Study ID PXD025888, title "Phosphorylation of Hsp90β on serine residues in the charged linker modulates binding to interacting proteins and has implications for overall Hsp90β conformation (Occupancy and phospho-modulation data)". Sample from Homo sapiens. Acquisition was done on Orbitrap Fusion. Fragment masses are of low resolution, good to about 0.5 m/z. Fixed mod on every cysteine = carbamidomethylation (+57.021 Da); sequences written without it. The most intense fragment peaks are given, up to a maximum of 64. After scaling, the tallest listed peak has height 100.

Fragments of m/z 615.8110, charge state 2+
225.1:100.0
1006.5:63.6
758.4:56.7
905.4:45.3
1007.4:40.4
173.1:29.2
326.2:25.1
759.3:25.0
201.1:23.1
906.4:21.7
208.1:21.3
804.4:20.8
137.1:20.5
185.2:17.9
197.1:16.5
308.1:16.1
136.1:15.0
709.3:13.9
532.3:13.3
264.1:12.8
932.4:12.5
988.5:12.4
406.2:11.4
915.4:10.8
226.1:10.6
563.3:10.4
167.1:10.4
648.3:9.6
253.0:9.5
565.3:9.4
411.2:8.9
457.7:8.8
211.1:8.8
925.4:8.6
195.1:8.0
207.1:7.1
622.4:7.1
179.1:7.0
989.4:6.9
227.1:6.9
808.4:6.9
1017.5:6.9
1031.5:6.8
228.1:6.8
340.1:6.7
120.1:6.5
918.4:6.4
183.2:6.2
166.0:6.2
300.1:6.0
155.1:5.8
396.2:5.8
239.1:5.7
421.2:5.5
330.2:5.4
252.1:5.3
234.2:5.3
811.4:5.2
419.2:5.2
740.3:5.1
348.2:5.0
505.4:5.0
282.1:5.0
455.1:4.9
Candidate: SHTFPELAYR[Label:13C(6)15N(4)] (confidence 0.99)
PTMs: a heavy SILAC label on R10
Monoisotopic mass: 1229.6068 Da
Organism: Homo sapiens
Observed mass: 1229.607 Da
Stretches of unproven order: S1-H2, P5-E6
Assignments: y1 185.2 | y2 348.2 | y3 419.2 | y4 532.3 | y6 758.4 | y7 905.4 | y8 1006.5 | b2 225.1 | b3 326.2 | y1-H2O 167.1 | y2-H2O 330.2 | y6-H2O 740.3 | y8-H2O 988.5 | b2-H2O 207.1 | b2-NH3 208.1 | b3-H2O 308.1 | b4-H2O 455.1 | a2 197.1 | imm F 120.1 | imm Y 136.1 | y6 isotope 759.3 | y7 isotope 906.4 | y8 isotope 1007.4